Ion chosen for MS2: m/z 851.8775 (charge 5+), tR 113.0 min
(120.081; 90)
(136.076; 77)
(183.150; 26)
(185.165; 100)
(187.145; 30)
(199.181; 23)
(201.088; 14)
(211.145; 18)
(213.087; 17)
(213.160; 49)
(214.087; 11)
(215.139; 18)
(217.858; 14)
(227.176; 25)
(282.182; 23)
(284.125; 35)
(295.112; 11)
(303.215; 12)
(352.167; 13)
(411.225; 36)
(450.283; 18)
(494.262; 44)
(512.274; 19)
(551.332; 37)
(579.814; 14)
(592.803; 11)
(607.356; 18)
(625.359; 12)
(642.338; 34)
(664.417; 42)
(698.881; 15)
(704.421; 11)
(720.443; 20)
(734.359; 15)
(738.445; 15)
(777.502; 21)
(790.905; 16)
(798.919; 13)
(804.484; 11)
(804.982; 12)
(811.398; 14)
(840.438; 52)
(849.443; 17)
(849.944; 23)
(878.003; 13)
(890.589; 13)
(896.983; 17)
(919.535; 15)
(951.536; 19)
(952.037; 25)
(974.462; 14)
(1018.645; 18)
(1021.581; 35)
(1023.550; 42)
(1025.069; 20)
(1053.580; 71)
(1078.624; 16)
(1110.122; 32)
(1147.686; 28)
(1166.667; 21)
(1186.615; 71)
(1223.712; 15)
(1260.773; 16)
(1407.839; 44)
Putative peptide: VLSLGHISTDYPLAETILLLGFFM(ox)TVFLEQLILTFRK
Confidence: 0.99
Next best: -
Modified residues: oxidation on M24 | Molecular formula: C203H320N44O53S | Matched intensity: 85% | Backbone bonds with an ion: 26 of 36 | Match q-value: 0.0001 | Protein: Zinc transporter ZIP3 (SLC39A3, Q9BRY0) | Location: 74-110 | Species: Homo sapiens | Measured neutral mass: 4254.351 Da | Order not fixed by the main ion series: V1-L2, S3-H6, S8-D10, A14-E15, T25-V26, R36-K37
Peak identities: 120.081 is Imm-F; 136.076 is Imm-Y; 183.150 is PL-CO internal; 185.165 is a2; 187.145 is TI-CO internal; 199.181 is IL-CO internal; 201.088 is AE internal; 211.145 is PL internal; 213.160 is b2; 215.139 is TI internal; 227.176 is IL internal; 282.182 is b3-H2O; 295.112 is FM(ox) internal; 303.215 is y2; 352.167 is GFF internal; 411.225 is PLAE internal; 450.283 is y3; 512.274 is b10++; 551.332 is y4; 607.356 is b6; 625.359 is PLAETI internal; 642.338 is b12++; 664.417 is y5; 698.881 is b13++; 704.421 is y11++; 720.443 is b7; 777.502 is y6; 798.919 is b15++; 804.484 is y13++; 804.982 is y13++ iso1; 840.438 is b16-H2O++; 849.443 is b16++; 849.944 is b16++ iso1; 878.003 is y14++; 890.589 is y7; 896.983 is b17-H2O++; 919.535 is y15-CH4SO++; 951.536 is y15++; 952.037 is y15++ iso1; 1018.645 is y8; 1021.581 is y17-CH4SO++; 1023.550 is b10; 1025.069 is y16++; 1053.580 is y17++; 1110.122 is y18++; 1147.686 is y9; 1166.667 is y19++; 1186.615 is b11; 1260.773 is y10; 1407.839 is y11

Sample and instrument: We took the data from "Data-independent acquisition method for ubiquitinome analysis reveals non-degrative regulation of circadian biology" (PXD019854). The biological source of the sample is Homo sapiens. The study develops a data-independent acquisition workflow for antibody-enriched diGly (ubiquitin remnant) peptides and applies it to TNF signaling and the circadian ubiquitinome in human cell lines. Conditions of this sample: strain: U2OS; material: cells; treatment: MG132 (proteasome inhibitor); dose: 10 µM; time: 4 h; medium: DMEM with 10% fetal bovine serum; extract: diGly (K-ε-GG) antibody enrichment; fraction: pool P2. enzyme=trypsin. Measured on Q Exactive (HCD).